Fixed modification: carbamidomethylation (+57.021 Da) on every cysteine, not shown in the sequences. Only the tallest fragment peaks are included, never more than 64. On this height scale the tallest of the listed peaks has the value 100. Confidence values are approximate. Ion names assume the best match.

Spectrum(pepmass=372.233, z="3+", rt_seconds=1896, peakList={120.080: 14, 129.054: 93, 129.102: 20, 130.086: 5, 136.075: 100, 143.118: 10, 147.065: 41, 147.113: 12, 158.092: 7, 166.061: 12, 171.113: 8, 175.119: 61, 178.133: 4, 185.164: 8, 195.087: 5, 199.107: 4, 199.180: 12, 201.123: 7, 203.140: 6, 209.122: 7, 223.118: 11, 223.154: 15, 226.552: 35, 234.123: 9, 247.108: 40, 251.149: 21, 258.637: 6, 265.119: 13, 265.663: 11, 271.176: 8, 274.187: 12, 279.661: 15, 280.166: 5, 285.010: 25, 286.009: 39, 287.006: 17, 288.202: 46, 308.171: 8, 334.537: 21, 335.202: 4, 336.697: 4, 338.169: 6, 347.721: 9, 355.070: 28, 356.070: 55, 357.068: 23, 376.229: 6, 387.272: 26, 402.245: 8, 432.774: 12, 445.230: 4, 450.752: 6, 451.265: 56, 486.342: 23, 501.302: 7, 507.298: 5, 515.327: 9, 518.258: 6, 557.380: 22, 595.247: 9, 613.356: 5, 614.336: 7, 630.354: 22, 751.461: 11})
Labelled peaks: 175.12 = y1 +R | 288.20 = y2 +L | 387.27 = y3 +V | 486.34 = y4 +V | 557.38 = y5 +A | 347.72 = y6^2 +H | 751.46 = y7 +G | 376.23 = y7^2 | 432.77 = y8^2 +L | 501.30 = y9^2 +H | 334.54 = y9^3 | 251.15 = b2 +LH | 279.66 = b5^2 +LGH | 158.09 = y1-NH3 | 271.18 = y2-NH3 | 223.15 = a2 | 308.17 = internal HLG | 445.23 = internal HLGH
Candidate sequences:
1. LHLGHAVVLR, 99%
PTMs: none; Chemical formula: C51H87N17O11; Share of listed intensity explained: 28%; Bond coverage: 9 of 9; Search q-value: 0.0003; Organism: Fervidobacterium changbaicum; Peptide ends: one end was not made by the enzyme; Residues the ladder does not order: none

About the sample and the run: Sample organism: Fervidobacterium changbaicum. Conditions of this sample: strain: CBS-1; genome: CP026721. Protein cleavage by trypsin. The instrument used was Orbitrap Exploris 480.